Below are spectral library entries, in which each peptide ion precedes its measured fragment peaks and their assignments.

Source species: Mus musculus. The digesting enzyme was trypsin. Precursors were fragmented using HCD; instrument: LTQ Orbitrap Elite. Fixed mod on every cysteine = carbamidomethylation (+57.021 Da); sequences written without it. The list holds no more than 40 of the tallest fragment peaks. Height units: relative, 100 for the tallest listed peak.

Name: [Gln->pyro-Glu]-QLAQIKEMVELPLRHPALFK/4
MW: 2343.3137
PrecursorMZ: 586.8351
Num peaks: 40
120.081 37 Imm-F
129.102 33 y(1)-H2O
159.091 17
173.128 21
178.285 17
197.128 21 a(2)
200.103 12 internal AQ
229.118 13 internal VE
233.164 15
288.182 20 y(5)^2
294.181 12 y(2)
311.139 13
419.239 13 internal HPAL
424.219 25 b(4)
474.201 14
474.291 13
518.309 12
537.302 16 b(5)
538.770 12
539.829 100 y(9)^2
596.371 33 y(10)^2
603.347 24 y(15)^3
641.038 20 y(16)^3
642.879 49
660.893 93 y(11)^2
672.328 18
678.055 21
678.389 31
684.059 13
700.838 14
707.407 23 y(18)^3
710.427 42 y(12)^2
713.078 16
750.372 34
775.945 14 y(13)^2
776.441 22 y(13)^2 iso1
794.438 41 b(7)
823.907 12
840.467 28 y(14)^2
925.481 41 b(8)
Assignment confidence: firm, 99%

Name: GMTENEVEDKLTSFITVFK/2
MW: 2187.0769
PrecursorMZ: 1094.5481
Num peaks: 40
120.080 39 Imm-F
129.102 64 y(1)-H2O
130.086 13 y(1)-NH3
136.075 16
147.112 37 y(1)
159.091 19
175.118 18
178.282 85
189.068 15 b(2)
199.180 14
242.149 13
244.092 17 internal EN
276.171 16 y(2)-H2O
290.116 18 b(3)
294.180 100 y(2)
393.249 27 y(3)
494.295 44 y(4)
607.380 16 y(5)
644.234 16 b(6)-H2O
645.217 15 b(6)-NH3
662.245 17 b(6)
841.475 18 y(7)
885.446 20
898.423 14 b(16)^2
942.521 30 y(8)
943.539 13
1000.506 19 y(17)^2
1018.511 16
1055.602 32 y(9)
1085.543 25 parent-H2O^2
1086.519 17
1160.576 13
1183.697 19 y(10)
1246.567 25 b(11)
1298.720 27 y(11)
1307.685 19
1427.769 44 y(12)
1428.752 16
1526.822 24 y(13)
1581.712 13 b(14)
Assignment confidence: firm, 99%